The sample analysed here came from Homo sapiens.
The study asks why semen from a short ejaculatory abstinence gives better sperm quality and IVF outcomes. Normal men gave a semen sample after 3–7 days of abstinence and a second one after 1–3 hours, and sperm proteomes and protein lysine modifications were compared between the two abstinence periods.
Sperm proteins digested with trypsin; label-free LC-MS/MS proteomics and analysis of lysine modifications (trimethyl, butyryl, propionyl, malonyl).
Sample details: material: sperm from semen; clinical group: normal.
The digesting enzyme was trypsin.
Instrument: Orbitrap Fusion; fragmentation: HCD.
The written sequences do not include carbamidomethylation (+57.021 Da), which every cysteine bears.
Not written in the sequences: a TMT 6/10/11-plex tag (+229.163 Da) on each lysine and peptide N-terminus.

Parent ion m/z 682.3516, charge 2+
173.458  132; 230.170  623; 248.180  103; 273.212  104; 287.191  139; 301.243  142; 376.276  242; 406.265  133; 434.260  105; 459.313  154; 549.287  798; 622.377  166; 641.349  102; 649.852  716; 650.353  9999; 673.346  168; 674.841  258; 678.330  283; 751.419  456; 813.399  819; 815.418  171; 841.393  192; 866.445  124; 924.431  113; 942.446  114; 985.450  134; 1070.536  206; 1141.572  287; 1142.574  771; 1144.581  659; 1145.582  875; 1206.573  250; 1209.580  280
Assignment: GFDEYM[Oxidation]K, probability 0.90
Elemental formula: C56[13C]8H96N10[15N]2O18S | Theoretical neutral mass: 1362.6895 Da | Backbone bonds with an ion: 6 of 6 | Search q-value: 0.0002 | Source protein: Fatty acid-binding protein 5 (FABP5, Q01469) | Residues: 18-24
Fragment matches:
376.276: y1
815.418: y4
287.191: b1
434.260: b2
549.287: b3
678.330: b4
841.393: b5
459.313: y2-CH4SO
622.377: y3-CH4SO
751.419: y4-CH4SO
866.445: y5-CH4SO
924.431: b6-CH4SO
406.265: a2
813.399: a5
650.353: p-CH4SO++
673.346: p-H2O++
230.170: whole tag